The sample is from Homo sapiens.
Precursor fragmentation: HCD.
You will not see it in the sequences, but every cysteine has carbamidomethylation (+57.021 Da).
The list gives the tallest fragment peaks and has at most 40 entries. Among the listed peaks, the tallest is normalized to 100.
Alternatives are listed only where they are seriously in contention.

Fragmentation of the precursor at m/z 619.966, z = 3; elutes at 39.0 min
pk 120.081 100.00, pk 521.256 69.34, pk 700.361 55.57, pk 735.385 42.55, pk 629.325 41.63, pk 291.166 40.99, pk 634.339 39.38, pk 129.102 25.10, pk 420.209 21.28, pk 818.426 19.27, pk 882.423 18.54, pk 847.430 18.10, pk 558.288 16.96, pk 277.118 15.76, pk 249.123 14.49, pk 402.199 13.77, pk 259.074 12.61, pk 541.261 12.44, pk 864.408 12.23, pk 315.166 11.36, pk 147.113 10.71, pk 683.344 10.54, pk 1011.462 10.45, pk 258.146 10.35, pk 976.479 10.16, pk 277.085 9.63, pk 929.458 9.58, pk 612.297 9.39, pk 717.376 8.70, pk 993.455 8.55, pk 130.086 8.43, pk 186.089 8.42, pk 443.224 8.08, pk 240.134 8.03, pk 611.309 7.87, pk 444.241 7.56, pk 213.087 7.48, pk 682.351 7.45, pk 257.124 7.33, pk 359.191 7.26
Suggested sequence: KESVNAAFEM(ox)TLTEGSK (prob. 99%)
Elemental formula: C78H128N20O30S; Calculated monoisotopic mass: 1856.8826 Da; Matched intensity: 95%; Protein: Enoyl-CoA hydratase, mitochondrial (ECHS1, P30084); Protein positions: 241-257; Taxon: Homo sapiens; Order not shown by the fragments: K1-E2, S3-V4, G15-S16
Peak identities: 120.081: F immonium, 129.102: y1-H2O, 130.086: y1-NH3, 147.113: y1, 186.089: NA internal, 240.134: b2-H2O, 249.123: FE-CO internal, 257.124: NAA internal, 258.146: b2, 259.074: EM(ox)-H2O internal, 277.085: EM(ox) internal, 277.118: FE internal, 291.166: y3, 315.166: b6^2, 359.191: y7-H2O^2, 402.199: y4-H2O, 420.209: y4, 444.241: b4, 521.256: y5, 541.261: b5-NH3, 558.288: b5, 611.309: b6-H2O, 612.297: b6-NH3, 629.325: b6, 634.339: y6, 682.351: b7-H2O, 700.361: b7, 717.376: y7-H2O, 735.385: y7, 818.426: y8-CH4SO, 847.430: b8, 864.408: y8-H2O, 882.423: y8, 976.479: b9, 993.455: y9-H2O, 1011.462: y9